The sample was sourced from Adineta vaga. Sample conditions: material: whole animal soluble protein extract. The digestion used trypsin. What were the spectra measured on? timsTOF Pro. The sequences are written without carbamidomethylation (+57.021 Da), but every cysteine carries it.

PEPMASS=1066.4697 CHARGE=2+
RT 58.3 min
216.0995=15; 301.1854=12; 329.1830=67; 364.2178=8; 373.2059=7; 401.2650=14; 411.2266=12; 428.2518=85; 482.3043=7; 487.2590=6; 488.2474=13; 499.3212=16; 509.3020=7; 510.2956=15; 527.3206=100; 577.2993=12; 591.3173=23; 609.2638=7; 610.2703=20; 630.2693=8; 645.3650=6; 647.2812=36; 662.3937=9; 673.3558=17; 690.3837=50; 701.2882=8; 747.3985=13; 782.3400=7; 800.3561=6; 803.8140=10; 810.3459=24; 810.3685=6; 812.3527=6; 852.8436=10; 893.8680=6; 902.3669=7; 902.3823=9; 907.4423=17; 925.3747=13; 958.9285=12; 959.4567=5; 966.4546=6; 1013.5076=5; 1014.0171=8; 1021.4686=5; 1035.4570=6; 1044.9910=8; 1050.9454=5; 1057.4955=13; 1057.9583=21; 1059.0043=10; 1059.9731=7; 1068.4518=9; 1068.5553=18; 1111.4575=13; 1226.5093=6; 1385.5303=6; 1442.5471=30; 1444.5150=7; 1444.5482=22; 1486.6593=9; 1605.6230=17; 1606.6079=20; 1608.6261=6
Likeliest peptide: TNIVVYGCNWDYCNEPK 0.99
Modified residues: only the fixed ones
Elemental formula: C93H134N24O30S2
Monoisotopic mass: 2130.9139 Da
Error: +5.1 ppm
Cleavages seen: 13 of 16
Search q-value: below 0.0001
Measured neutral mass: 2130.925 Da
Order taken from the database: T1-N2, E15-K17
Ion assignments:
y(3)	373.2059
y(4)	487.2590
y(5)	647.2812
y(6)	810.3459
y(7)	925.3747
y(8)	1111.4575
y(10)	1385.5303
y(11)	1442.5471
y(12)	1605.6230
y(13)++	852.8436
y(14)++	902.3823
y(15)++	958.9285
b(2)	216.0995
b(3)	329.1830
b(4)	428.2518
b(5)	527.3206
b(6)	690.3837
b(7)	747.3985
b(8)	907.4423
b(9)	1021.4686
y(14)-NH3++	893.8680
b(4)-NH3	411.2266
b(5)-H2O	509.3020
b(5)-NH3	510.2956
b(6)-NH3	673.3558
a(3)	301.1854
a(6)	662.3937
precursor-NH3++	1057.9583